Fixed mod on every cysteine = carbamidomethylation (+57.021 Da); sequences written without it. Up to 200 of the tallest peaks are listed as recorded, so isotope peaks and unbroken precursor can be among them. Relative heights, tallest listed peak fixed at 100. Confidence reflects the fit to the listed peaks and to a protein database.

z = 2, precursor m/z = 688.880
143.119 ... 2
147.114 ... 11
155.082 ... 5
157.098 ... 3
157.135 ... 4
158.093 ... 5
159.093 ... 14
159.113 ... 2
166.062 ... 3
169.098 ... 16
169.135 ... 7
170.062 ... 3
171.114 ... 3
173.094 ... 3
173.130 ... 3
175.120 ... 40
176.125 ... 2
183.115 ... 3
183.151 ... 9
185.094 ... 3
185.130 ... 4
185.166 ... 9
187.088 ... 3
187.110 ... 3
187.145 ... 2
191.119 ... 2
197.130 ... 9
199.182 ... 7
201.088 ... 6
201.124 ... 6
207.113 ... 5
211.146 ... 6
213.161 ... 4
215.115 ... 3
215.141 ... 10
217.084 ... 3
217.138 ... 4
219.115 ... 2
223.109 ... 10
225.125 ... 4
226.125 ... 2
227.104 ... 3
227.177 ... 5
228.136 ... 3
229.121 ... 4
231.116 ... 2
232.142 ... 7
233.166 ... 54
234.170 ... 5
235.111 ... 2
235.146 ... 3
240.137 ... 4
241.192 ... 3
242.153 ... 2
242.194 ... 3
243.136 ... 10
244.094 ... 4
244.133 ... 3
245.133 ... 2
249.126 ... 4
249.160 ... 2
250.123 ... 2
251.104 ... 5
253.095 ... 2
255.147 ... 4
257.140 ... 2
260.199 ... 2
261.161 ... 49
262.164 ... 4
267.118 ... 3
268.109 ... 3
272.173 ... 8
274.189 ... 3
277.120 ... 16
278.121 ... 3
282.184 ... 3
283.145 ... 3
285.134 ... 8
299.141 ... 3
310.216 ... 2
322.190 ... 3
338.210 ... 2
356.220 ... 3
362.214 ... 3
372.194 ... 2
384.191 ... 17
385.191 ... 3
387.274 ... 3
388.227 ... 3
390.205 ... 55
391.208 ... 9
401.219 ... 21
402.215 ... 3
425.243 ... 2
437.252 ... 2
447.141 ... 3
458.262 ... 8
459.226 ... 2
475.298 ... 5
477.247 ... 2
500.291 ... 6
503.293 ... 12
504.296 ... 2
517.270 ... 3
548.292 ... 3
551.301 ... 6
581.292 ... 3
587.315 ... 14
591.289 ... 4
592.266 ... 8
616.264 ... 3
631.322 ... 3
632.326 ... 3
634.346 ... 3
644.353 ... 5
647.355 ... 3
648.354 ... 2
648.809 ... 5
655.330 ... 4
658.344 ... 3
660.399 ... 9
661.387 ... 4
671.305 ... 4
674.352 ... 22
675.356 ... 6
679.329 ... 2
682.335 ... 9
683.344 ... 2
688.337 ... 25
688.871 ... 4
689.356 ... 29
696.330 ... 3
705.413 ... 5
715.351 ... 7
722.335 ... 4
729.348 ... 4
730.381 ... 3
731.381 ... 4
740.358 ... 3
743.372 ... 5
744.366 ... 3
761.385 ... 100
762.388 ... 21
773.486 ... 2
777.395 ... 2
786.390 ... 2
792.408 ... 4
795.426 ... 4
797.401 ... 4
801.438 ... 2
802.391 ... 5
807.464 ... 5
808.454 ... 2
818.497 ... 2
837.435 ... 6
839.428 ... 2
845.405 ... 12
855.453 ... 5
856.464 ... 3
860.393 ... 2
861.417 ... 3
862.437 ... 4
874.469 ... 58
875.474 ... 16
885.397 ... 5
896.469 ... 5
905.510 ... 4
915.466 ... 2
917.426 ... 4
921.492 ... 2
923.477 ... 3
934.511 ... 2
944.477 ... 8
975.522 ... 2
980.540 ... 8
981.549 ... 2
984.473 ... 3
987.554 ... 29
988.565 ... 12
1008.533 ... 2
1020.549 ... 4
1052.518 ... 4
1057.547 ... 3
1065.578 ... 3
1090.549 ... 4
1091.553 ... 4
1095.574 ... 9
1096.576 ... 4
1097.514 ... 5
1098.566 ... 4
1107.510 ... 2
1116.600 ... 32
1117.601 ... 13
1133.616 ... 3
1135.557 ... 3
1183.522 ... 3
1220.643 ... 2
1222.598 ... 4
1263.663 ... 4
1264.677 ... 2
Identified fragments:
  158.093 y1-NH3
  159.113 SV-CO internal
  169.098 SV-H2O internal
  169.135 VP-CO internal
  173.130 IS-CO internal
  175.120 y1
  176.125 y1+i
  183.115 IS-H2O internal
  187.110 SV internal
  197.130 VP internal
  199.182 LI-CO internal
  201.124 IS internal
  215.141 EL-CO internal
  225.125 EL-H2O internal
  227.104 PE internal
  227.177 LI internal
  233.166 a2
  234.170 a2+i
  243.136 EL internal
  249.126 FE-CO internal
  261.161 b2
  262.164 b2+i
  277.120 FE internal
  278.121 FE internal+i
  338.210 ELI-H2O internal
  356.220 ELI internal
  362.214 a3
  372.194 b3-H2O
  384.191 y3-NH3
  385.191 y3-NH3+i
  390.205 b3
  391.208 b3+i
  401.219 y3
  475.298 a4
  500.291 y4
  503.293 b4
  504.296 b4+i
  587.315 y5
  674.352 y6
  675.356 y6+i
  743.372 y7-H2O
  761.385 y7
  762.388 y7+i
  874.469 y8
  875.474 y8+i
  987.554 y9
  988.565 y9+i
  1116.600 y10
  1117.601 y10+i
  1263.663 y11
  1264.677 y11+i
Proposed sequence: LFELISSSVPER - 99%
PTMs: none; Theoretical neutral mass: 1375.7347 Da; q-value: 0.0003; From protein: Golgi to ER traffic protein 4-like protein (A0A8R2AMN2); Residues: 97-108

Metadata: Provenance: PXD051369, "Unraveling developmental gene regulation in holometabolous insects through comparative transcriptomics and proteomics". The sample was prepared from Bombyx mori. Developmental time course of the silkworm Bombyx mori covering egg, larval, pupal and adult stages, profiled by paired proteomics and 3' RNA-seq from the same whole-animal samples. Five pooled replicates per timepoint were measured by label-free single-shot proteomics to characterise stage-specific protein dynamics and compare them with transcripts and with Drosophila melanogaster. Sample conditions: material: whole animal; time: egg, freshly laid (white); stage: egg. Protease for the digest: trypsin. Run on Orbitrap Exploris 480, fragmented with HCD.